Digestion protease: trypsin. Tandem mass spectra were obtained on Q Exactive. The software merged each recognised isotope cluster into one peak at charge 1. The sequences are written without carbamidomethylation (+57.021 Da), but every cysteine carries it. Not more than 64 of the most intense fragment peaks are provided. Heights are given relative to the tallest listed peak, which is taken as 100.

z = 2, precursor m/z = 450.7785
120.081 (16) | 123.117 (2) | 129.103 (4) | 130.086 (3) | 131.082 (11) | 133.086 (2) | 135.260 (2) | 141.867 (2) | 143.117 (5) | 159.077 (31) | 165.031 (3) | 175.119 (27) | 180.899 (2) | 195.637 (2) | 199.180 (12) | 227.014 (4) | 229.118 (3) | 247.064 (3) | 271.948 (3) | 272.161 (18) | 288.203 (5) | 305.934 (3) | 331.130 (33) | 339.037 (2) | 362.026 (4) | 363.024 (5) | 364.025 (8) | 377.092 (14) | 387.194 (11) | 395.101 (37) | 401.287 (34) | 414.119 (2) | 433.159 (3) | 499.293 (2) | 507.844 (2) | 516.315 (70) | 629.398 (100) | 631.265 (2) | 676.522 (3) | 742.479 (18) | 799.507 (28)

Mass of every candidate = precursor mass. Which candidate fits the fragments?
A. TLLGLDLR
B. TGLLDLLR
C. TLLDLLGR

B. The matched b and y ions number 4 for A, 9 for B and 2 for C.

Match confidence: 0.99
Peak assignments: 131.08 [a2+] | 159.08 [b2+] | 175.12 [y1+] | 229.12 [int. LD] | 272.16 [b3+] | 288.20 [y2+] | 401.29 [y3+] | 499.29 [y4-NH3+] | 516.32 [y4+] | 629.40 [y5+] | 742.48 [y6+] | 799.51 [y7+]